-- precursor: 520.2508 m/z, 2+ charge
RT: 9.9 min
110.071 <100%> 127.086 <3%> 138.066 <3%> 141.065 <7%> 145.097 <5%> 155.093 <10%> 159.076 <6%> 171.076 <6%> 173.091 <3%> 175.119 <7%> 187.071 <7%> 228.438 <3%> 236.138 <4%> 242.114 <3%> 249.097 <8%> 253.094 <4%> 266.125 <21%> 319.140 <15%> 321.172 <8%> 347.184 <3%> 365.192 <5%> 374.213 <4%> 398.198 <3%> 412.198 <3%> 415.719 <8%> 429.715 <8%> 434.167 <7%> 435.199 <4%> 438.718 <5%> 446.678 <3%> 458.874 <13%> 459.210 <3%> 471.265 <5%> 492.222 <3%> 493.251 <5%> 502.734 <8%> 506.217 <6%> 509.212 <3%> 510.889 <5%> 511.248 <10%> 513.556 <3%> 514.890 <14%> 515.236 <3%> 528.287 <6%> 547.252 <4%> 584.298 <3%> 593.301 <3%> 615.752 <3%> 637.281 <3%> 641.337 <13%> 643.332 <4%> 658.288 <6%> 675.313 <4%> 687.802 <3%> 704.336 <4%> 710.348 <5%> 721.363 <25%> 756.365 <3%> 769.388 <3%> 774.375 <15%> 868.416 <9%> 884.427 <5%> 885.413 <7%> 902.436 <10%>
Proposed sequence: HQVQIDHY
Posterior probability: 99%
Molecular formula: C46H66N14O14; Intensity explained: 54%; Cleavages seen: 7 of 7; From protein: Reticulon-4 (Rtn4, Q9JK11); Position in protein: 1129-1136; Termini: one end was not made by the enzyme; Residues the ladder does not order: none
Peak assignments: [(319.140, "y_2"), (434.167, "y_3"), (547.252, "y_4"), (675.313, "y_5"), (774.375, "y_6"), (902.436, "y_7"), (266.125, "b_2"), (365.192, "b_3"), (493.251, "b_4"), (721.363, "b_6"), (429.715, "b_7^2+"), (658.288, "y_5-NH3"), (756.365, "y_6-H2O"), (884.427, "y_7-H2O"), (885.413, "y_7-NH3"), (249.097, "b_2-NH3"), (347.184, "b_3-H2O"), (704.336, "b_6-NH3"), (511.248, "prec-H2O^2+"), (253.094, "int(DH)"), (110.071, "imm H")]

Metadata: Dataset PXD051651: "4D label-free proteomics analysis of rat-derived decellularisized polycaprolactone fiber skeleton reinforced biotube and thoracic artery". Sample organism: Rattus norvegicus. Experimental condition: material: decellularized polycaprolactone fiber reinforced biotube. Digestion was done with trypsin. How were the spectra acquired? On Orbitrap Fusion, using HCD.